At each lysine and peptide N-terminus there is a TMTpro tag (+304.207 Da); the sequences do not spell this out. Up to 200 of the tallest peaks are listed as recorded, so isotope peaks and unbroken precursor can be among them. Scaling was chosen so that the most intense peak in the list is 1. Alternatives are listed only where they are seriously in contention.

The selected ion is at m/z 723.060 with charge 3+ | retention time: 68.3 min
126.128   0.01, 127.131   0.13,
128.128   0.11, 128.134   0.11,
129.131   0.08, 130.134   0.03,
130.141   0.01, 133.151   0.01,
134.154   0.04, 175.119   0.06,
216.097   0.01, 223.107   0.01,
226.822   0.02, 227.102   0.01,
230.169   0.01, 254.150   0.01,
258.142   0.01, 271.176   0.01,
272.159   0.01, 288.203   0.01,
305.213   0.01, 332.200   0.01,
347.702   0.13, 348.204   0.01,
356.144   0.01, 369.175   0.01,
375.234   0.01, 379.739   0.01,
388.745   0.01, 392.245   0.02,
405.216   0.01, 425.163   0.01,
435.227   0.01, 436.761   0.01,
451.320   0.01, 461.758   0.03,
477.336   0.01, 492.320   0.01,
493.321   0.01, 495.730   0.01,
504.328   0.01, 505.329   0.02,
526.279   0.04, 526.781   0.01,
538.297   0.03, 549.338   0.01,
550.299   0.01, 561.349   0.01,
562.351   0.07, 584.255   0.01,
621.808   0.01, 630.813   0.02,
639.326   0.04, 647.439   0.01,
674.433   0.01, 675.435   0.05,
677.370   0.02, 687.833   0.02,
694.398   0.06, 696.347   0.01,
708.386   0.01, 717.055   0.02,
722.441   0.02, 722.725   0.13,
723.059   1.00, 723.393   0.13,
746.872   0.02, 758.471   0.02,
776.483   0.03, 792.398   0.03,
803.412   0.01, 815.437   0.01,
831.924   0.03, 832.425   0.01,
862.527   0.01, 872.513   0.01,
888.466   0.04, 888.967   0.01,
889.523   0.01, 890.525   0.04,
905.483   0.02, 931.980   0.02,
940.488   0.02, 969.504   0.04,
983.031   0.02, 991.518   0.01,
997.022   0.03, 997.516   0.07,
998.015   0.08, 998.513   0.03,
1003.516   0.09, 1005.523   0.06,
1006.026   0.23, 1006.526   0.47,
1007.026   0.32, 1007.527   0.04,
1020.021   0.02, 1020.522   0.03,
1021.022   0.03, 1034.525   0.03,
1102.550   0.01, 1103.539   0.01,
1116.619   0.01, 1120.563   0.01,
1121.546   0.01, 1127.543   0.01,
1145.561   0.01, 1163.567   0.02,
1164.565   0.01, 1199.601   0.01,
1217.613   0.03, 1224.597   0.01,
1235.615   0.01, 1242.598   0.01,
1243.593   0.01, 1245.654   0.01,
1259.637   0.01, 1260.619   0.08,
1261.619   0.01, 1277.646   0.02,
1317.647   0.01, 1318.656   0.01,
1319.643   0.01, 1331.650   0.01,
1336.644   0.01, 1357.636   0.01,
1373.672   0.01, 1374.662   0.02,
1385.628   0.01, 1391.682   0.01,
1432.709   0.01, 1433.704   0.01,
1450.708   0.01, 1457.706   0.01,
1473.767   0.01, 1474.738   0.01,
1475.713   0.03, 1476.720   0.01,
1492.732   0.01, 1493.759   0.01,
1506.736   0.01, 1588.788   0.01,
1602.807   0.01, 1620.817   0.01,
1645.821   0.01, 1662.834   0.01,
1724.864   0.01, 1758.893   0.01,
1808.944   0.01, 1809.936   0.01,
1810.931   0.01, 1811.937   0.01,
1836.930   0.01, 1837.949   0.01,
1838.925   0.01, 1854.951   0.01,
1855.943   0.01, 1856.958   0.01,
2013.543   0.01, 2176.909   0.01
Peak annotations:
* 126.128 = tag reporter
* 127.131 = tag reporter
* 128.128 = tag reporter
* 128.134 = tag reporter
* 129.131 = tag reporter
* 130.134 = tag reporter
* 130.141 = tag reporter
* 133.151 = tag reporter
* 134.154 = tag reporter
* 175.119 = y1
* 216.097 = TN internal
* 227.102 = PE internal
* 254.150 = GIT-H2O internal
* 271.176 = y2-NH3
* 272.159 = GIT internal
* 288.203 = y2
* 305.213 = cleaved tag
* 347.702 = y5++
* 348.204 = y5++ isotope
* 356.144 = PEE internal
* 375.234 = y3
* 392.245 = b1
* 405.216 = y6++
* 461.758 = y7++
* 477.336 = a2
* 505.329 = b2
* 526.279 = y8++
* 526.781 = y8++ isotope
* 538.297 = y4
* 562.351 = b3
* 584.255 = PEEID internal
* 630.813 = y10-NH3++
* 639.326 = y10++
* 647.439 = a4
* 675.435 = b4
* 677.370 = y5-NH3
* 687.833 = y11-NH3++
* 694.398 = y5
* 696.347 = y11++
* 717.055 = precursor-H2O+++
* 723.059 = precursor+++
* 723.393 = precursor+++ isotope
* 746.872 = y12++
* 758.471 = b5-H2O
* 776.483 = b5
* 792.398 = y6-NH3
* 803.412 = y13++
* 815.437 = b12++
* 831.924 = y14++
* 832.425 = y14++ isotope
* 862.527 = a6
* 872.513 = b6-H2O
* 888.466 = y15++
* 888.967 = y15++ isotope
* 890.525 = b6
* 905.483 = y7-NH3
* 931.980 = b14-NH3++
* 940.488 = b14++
* 997.022 = b15++
* 997.516 = b15++ isotope
* 998.015 = b15++ 2nd isotope
* 998.513 = b15++ 3rd isotope
* 1034.525 = y8-NH3
* 1116.619 = b8
* 1163.567 = y9-NH3
* 1164.565 = y9-NH3 isotope
* 1245.654 = b9
* 1259.637 = y10-H2O
* 1260.619 = y10-NH3
* 1261.619 = y10-NH3 isotope
* 1277.646 = y10
* 1373.672 = y11-H2O
* 1374.662 = y11-NH3
* 1391.682 = y11
* 1473.767 = b11
* 1474.738 = y12-H2O
* 1475.713 = y12-NH3
* 1476.720 = y12-NH3 isotope
* 1492.732 = y12
* 1588.788 = y13-NH3
* 1645.821 = y14-NH3
* 1662.834 = y14
* 1758.893 = y15-NH3
Proposed peptides: {"SLGITNPEEIDRYSLR": "99%"}
PTMs: only the fixed ones
Elemental formula: C88[13C]7H156N24[15N]2O31
Share of listed intensity explained: 63%
Backbone bonds with an ion: 14 of 15
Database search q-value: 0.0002

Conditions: Digested with trypsin. Which instrument? Orbitrap Fusion Lumos.